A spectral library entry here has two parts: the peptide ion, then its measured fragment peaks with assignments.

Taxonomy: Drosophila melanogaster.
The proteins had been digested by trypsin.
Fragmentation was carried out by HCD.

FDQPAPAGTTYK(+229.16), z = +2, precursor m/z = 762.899
110.072	23	?
115.087	8	?
120.081	65	imm(F)
136.076	20	imm(Y)
141.102	63	?
147.113	7	?
155.082	7	?
158.093	7	?
169.097	58	?
173.150	7	?
175.119	31	?
188.160	9	?
208.108	7	?
209.093	10	?
212.103	7	?
217.134	7	?
226.119	30	internal PAG
227.855	13	?
230.171	100	tag ion
235.108	22	a2
242.114	7	?
244.093	20	?
248.181	8	?
263.103	31	b2
280.130	24	?
297.156	9	internal QPA
327.167	8	internal PAGT
351.130	7	?
374.136	7	b3-NH3
376.277	45	y1
387.199	12	?
391.163	8	b3
392.165	13	?
416.235	8	?
484.780	10	?
492.266	13	?
539.340	28	y2
640.388	18	y3
641.390	27	?
654.326	10	?
702.362	7	?
715.404	9	?
723.373	8	?
723.865	21	?
724.416	7	y4-NH3
732.379	22	?
741.436	8	y4
743.441	9	?
798.459	17	y5
799.458	34	?
800.463	38	?
869.494	11	y6
870.496	15	?
871.499	25	?
950.544	7	?
966.551	13	y7
967.551	37	?
968.554	65	?
1039.593	12	?
1112.493	11	?
1136.645	13	?
1137.644	14	?
1288.598	7	?
1373.616	9	?
Conf.: near certain

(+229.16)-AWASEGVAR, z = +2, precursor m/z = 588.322
102.055	8	imm(E)
112.087	11	imm(R-NH3)
114.067	16	?
115.087	7	?
116.071	12	?
132.081	5	?
157.097	7	internal GV
158.093	31	y1-NH3
159.077	5	internal AS
159.092	54	imm(W)
175.119	80	y1
176.160	6	?
186.124	6	?
186.153	5	?
187.071	6	internal EG
187.087	5	?
188.160	20	?
211.871	6	?
211.882	9	?
211.888	9	?
217.082	8	internal SE
229.130	22	y2-NH3
230.129	8	internal WA-CO
230.170	100	tag ion
230.176	5	?
246.156	8	y2
258.124	15	internal WA
273.212	37	a1
274.103	17	internal SEG
286.140	4	internal EGV
301.207	45	b1
301.976	6	?
327.130	4	?
329.160	4	?
329.239	5	?
345.140	7	internal ASEG
345.177	8	?
345.225	4	y3
373.172	6	internal SEGV
385.220	6	y4-NH3
402.246	42	y4
416.214	5	?
426.199	5	?
444.209	4	?
459.292	8	a2
487.287	32	b2
530.330	5	a3
558.324	25	b3
617.362	7	a4
618.322	9	y6
627.345	11	b4-H2O
645.356	19	b4
689.358	13	y7
746.405	9	a5
774.399	20	b5
831.420	44	b6
875.438	15	y8
902.494	4	?
946.475	8	?
1000.489	6	?
1017.511	22	?
1018.511	25	?
1020.522	5	?
1021.518	6	?
Conf.: near certain